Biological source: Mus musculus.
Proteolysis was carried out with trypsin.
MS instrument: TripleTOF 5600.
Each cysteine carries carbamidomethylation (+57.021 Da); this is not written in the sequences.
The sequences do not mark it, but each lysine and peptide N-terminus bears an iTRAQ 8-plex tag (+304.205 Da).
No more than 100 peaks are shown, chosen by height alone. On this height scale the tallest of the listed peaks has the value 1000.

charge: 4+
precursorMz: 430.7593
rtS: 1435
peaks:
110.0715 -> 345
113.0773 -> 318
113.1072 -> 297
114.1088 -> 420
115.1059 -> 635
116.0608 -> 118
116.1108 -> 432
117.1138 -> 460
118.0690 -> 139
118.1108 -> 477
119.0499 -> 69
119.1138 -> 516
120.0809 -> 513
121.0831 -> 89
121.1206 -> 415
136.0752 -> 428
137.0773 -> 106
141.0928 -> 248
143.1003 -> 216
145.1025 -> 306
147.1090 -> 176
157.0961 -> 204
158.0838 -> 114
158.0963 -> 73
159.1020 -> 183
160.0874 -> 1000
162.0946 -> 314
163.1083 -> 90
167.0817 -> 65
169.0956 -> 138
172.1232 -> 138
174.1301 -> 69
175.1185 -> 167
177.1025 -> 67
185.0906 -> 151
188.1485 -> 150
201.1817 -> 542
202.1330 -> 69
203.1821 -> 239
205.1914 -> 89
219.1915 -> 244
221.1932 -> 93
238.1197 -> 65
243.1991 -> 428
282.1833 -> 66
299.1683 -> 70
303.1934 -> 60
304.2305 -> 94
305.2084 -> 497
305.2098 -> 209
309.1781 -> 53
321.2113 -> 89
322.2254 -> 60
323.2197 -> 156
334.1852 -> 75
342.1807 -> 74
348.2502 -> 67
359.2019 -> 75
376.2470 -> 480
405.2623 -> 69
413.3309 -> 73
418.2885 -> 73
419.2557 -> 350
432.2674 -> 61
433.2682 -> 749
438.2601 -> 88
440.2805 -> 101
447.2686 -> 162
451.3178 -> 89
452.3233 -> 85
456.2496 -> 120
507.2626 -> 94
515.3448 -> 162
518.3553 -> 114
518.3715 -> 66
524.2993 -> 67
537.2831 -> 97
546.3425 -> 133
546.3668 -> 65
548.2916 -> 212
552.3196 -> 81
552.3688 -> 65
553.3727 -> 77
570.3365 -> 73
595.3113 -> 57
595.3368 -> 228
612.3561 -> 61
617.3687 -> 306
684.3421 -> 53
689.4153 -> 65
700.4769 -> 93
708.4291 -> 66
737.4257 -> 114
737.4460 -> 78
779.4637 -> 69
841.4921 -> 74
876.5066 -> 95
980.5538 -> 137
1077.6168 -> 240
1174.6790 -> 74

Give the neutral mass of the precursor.
Mass (neutral) 1719.008 Da, computed as (m/z − 1.00728) × 4.

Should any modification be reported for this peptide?
No modifications to list.

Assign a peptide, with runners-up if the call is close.
AGLPPSPALPRPSR
Confidence: 99%

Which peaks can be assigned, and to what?
| m/z | ion |
|---|---|
| 113.11 | reporter ion |
| 114.11 | reporter ion |
| 115.11 | reporter ion |
| 116.11 | reporter ion |
| 117.11 | reporter ion |
| 118.11 | reporter ion |
| 119.11 | reporter ion |
| 121.12 | reporter ion |
| 175.12 | y1 |
| 305.21 | cleaved tag |
| 342.18 | y3-NH3 |
| 348.25 | a1 |
| 359.20 | y3 |
| 376.25 | b1 |
| 433.27 | b2 |
| 438.26 | y8-H2O(2+) |
| 447.27 | y8(2+) |
| 518.36 | a3 |
| 595.34 | y5-NH3 |
| 612.36 | y5 |
| 779.46 | y7-NH3 |
| 876.51 | y8-NH3 |
| 980.55 | y9 |
| 1077.62 | y10 |
| 1174.68 | y11 |

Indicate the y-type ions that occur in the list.
y1, y3, y5, y8, y9, y10 and y11.

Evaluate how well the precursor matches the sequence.
Calc. m/z 430.7597, error -1.0 ppm.